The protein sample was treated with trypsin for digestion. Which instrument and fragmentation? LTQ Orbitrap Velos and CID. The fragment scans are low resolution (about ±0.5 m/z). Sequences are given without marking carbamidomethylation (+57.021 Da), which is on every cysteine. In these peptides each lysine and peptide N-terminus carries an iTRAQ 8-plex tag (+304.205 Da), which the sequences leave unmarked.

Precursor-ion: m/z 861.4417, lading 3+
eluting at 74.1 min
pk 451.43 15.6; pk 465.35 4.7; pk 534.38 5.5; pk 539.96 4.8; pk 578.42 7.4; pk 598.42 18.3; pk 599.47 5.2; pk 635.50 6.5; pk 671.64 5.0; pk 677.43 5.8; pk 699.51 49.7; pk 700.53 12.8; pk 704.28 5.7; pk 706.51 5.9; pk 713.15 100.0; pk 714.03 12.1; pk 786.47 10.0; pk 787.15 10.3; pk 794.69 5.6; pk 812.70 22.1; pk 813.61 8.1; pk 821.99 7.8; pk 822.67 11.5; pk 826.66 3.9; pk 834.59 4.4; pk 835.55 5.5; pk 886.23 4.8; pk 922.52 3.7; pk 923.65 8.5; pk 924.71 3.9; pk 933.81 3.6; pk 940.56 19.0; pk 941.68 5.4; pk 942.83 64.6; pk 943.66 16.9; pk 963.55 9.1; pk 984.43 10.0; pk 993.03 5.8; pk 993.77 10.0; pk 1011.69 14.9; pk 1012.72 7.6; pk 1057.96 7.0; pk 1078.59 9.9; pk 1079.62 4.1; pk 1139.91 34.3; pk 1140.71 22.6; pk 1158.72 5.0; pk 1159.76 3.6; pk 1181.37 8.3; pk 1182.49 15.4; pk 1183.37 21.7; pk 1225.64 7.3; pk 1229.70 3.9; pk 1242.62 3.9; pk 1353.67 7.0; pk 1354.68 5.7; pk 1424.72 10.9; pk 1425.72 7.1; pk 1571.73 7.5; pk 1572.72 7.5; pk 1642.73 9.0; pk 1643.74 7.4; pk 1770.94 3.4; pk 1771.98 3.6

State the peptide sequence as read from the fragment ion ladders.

Neutral mass 2581.303 Da (precursor m/z 861.4417, 3+).

The y ladder begins at 19.018 (water plus a proton) and is read from the C-terminus:
y1 451.43: +432.41 = K(+304.21)
y2 598.42: +146.99 = a mass that would fit F, or M(+15.99)
y3 699.51: +101.09 = T
y4 812.70: +113.19 = L/I
y5 940.56: +127.86 = Q
y6 1011.69: +71.13 = A
y7 1158.72: +147.03 = F
y8 1229.70: +70.98 = A
Delta mass, final y ion to intact peptide (MH+): 1352.61 = a gap (residues unknown)

b series read N-terminus first; origin at a proton (1.007):
b1 465.35: +464.34 = C(+57.02) with the terminal +304.21
b2 578.42: +113.07 = L/I
b3 706.51: +128.09 = Q
b4 835.55: +129.04 = E
b5 963.55: +128.00 = Q
b6 1078.59: +115.04 = D
b7 1225.64: +147.05 = F
b8 1353.67: +128.03 = Q
b9 1424.72: +71.05 = A
b10 1571.73: +147.01 = F
b11 1642.73: +71.00 = A
b12 1770.94: +128.21 = Q

Partial sequence: CLQEQDFQAFAQLT[gap 146.99]K. Read L as L or I.

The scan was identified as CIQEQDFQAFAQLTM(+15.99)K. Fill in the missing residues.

The gap of 146.99 is M(+15.99), calculated 147.035.
Whole peptide: calculated 2581.313 Da, measured 2581.303.

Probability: 99%
Interpreted peaks:
y1	451.43
y2	598.42
y3	699.51
y4	812.70
y5	940.56
y6	1011.69
y7	1158.72
y8	1229.70
b1	465.35
b2	578.42
b3	706.51
b4	835.55
b5	963.55
b6	1078.59
b7	1225.64
b8	1353.67
b8++	677.43
b9	1424.72
b9++	713.15
b10	1571.73
b10++	786.47
b11	1642.73
b11++	821.99
b12	1770.94
b12++	886.23
b13++	942.83
b14++	993.03
y5-H2O	922.52
y5-NH3	923.65
y2 iso1	599.47
y3 iso1	700.53
y4 iso1	813.61
y5-NH3 iso1	924.71
y5 iso1	941.68
y6 iso1	1012.72
b6 iso1	1079.62
y7 iso1	1159.76
b8 iso1	1354.68
b9 iso1	1425.72
b10 iso1	1572.72
b11 iso1	1643.74
b12 iso1	1771.98